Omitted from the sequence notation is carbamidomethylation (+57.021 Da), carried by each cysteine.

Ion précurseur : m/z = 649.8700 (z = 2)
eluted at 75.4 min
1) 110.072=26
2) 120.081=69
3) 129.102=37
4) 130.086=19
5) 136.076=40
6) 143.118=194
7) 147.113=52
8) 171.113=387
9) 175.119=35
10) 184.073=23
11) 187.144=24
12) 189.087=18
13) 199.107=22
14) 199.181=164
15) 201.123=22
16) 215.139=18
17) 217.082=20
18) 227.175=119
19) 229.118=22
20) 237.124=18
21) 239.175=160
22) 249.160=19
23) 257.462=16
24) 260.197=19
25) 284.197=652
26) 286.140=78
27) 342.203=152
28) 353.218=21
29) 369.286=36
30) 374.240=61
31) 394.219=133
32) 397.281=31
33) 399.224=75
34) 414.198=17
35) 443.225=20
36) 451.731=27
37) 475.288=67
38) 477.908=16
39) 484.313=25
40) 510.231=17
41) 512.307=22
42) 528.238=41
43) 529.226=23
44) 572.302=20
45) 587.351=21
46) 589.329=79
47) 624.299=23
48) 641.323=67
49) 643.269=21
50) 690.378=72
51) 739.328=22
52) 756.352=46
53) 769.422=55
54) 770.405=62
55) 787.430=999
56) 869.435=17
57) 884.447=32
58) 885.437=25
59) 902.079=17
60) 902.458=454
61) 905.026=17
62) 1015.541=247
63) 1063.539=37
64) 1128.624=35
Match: GLLLDPTNTNLK
Posterior probability: 99%
Modifications: none | Elemental formula: C57H99N15O19 | Share of listed intensity explained: 83% | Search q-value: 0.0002 | From protein: TPR repeat-containing protein (A0A0F7SEX5)
Ion assignments: 147.113 [y1]; 260.197 [y2]; 374.240 [y3]; 475.288 [y4]; 589.329 [y5]; 690.378 [y6]; 787.430 [y7]; 394.219 [y7++]; 902.458 [y8]; 451.731 [y8++]; 1015.541 [y9]; 1128.624 [y10]; 171.113 [b2]; 284.197 [b3]; 397.281 [b4]; 512.307 [b5]; 129.102 [y1-H2O]; 130.086 [y1-NH3]; 572.302 [y5-NH3]; 769.422 [y7-H2O]; 770.405 [y7-NH3]; 884.447 [y8-H2O]; 885.437 [y8-NH3]; 143.118 [a2]; 369.286 [a4]; 484.313 [a5]; 199.107 [internal-PT]; 199.181 [internal-LL-CO]; 201.123 [internal-LD-CO]; 227.175 [internal-LL]; 229.118 [internal-LD]; 342.203 [internal-LLD]; 414.198 [internal-PTNT]; 443.225 [internal-NTNL]; 528.238 [internal-PTNTN]; 641.323 [internal-PTNTNL]

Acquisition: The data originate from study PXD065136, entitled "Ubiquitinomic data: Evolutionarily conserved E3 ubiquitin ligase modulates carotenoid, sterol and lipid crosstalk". Sample: Phaffia rhodozyma. The study asks how the E3 ubiquitin ligase PTR1 regulates carotenoid, sterol and lipid metabolism in the astaxanthin-producing yeast Xanthophyllomyces dendrorhous. Ubiquitinated peptides from wild-type strain CBS 6938 cells were compared with those from a PTR1-disrupted mutant. Experimental condition: strain: CBS 6938; genotype: wild type; material: cells; time: 12 h culture; extract: K-ε-GG ubiquitin remnant peptide enrichment. Proteolysis: trypsin. MS2 spectra: HCD, acquired on Q Exactive HF-X.